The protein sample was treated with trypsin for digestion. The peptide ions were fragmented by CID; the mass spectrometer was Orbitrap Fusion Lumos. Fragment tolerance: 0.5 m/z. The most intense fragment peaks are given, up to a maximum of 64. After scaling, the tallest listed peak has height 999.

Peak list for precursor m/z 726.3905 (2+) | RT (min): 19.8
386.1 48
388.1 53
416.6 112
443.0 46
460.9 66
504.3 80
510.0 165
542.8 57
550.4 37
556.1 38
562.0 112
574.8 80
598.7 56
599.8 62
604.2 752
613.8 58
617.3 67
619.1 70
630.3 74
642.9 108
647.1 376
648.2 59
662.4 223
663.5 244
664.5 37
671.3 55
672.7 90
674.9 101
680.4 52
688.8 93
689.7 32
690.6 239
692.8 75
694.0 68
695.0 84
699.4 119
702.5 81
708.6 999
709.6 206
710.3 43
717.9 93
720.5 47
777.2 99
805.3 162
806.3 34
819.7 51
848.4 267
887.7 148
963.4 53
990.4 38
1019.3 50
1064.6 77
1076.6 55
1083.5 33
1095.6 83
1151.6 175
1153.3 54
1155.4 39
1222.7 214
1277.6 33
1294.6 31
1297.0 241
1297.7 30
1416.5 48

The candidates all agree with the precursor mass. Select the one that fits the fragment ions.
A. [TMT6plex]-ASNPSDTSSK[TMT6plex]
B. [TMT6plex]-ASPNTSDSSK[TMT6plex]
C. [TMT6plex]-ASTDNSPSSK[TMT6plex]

The answer is [TMT6plex]-ASTDNSPSSK[TMT6plex], option C. Matched ions (b and y): 6 for A, 6 for B and 11 for C.

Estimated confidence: 99%
Peak assignments: 550.4 = y(3) +SSK[TMT6plex], 647.1 = y(4) +P, 848.4 = y(6) +NS, 963.4 = y(7) +D, 1064.6 = y(8) +T, 1151.6 = y(9) +S, 388.1 = b(2) +[TMT6plex]-AS, 604.2 = b(4) +TD, 805.3 = b(6) +NS, 630.3 = y(4)-NH3, 777.2 = a(6), 648.2 = y(4) iso1, 806.3 = b(6) iso1